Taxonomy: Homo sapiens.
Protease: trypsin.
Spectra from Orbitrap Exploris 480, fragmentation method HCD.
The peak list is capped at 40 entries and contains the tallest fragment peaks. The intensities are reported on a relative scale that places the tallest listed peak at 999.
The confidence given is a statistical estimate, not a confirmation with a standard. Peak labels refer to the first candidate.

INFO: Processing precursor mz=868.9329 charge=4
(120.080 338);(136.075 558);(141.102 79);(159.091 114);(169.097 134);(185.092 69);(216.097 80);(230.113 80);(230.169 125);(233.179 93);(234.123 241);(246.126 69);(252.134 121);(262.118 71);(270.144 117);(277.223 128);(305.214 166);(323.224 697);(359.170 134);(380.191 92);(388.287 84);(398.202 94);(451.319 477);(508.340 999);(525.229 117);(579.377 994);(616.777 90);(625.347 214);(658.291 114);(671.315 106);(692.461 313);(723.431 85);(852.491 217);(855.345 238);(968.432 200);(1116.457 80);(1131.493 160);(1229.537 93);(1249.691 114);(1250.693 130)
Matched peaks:
451.319	y1 +K[TMTpro]
508.340	y2 +G
579.377	y3 +A
692.461	y4 +L
852.491	y5 +C[Carbamidomethyl]
1249.691	y9
625.347	y9++
262.118	b2 +NF
359.170	b3 +P
671.315	b6 +PSQ
1116.457	b11
1229.537	b12 +L
234.123	a2
141.102	internal PA-CO
169.097	internal PA
185.092	internal PS
216.097	internal SQ
230.113	internal TQ
252.134	internal PAT-H2O
270.144	internal PAT
398.202	internal PATQ
525.229	internal PPSQD
120.080	Imm-F
136.075	Imm-Y
305.214	intact tag
1250.693	y9 isotope
Leading candidate: NFPPSQDASGDLYTTSSQLTLPATQC[Carbamidomethyl]LAGK[TMTpro] [highly likely]
Molecular formula: C144[13C]7H239N37[15N]2O52S | Theoretical neutral mass: 3471.7153 Da | Error: -3.7 ppm | Intensity explained: 73% | Backbone bonds with an ion: 11 of 29 | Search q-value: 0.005 | Taxon: Homo sapiens | Order taken from the database: N1-F2, P4-Q6, D7-D11, Y13-L21, P22-Q25